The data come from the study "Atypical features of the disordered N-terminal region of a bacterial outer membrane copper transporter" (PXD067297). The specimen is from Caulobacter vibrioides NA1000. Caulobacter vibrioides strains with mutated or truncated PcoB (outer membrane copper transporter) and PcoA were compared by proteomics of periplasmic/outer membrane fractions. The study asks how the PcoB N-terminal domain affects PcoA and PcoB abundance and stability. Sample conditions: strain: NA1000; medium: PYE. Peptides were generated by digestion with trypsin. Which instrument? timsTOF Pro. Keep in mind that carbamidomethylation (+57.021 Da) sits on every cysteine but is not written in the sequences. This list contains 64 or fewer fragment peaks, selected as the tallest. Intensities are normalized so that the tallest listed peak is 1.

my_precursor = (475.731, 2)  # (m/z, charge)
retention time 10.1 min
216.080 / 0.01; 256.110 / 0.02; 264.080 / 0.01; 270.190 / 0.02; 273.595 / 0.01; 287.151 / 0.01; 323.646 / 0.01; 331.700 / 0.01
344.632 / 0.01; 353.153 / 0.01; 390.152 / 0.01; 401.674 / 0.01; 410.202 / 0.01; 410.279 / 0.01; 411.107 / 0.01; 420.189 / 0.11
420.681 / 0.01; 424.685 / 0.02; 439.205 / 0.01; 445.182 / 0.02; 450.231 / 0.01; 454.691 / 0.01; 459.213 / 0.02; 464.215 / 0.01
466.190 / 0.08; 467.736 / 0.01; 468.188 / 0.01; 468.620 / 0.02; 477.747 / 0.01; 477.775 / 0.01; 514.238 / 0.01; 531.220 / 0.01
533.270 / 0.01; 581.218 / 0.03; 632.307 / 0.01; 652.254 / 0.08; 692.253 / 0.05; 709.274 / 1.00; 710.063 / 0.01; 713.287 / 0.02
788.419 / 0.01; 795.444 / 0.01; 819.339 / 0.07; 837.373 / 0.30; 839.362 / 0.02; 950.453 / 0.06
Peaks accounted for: y3 +CMR at 466.19 | y4 +D at 581.22 | y5 +A at 652.25 | y6 +G at 709.27 | y7 +K at 837.37 | y6-NH3 at 692.25 | precursor at 950.45
Top candidate: IKGADCMR
Estimated confidence: secure, 99%
Other possibilities: none
Elemental formula: C37H67N13O12S2; Protein: 3-hydroxyisobutyryl-CoA hydrolase (CCNA_01414, A0A0H3C7V7); Residues: 171-178; Organism: Caulobacter vibrioides; Order not fixed by the main ion series: C6-R8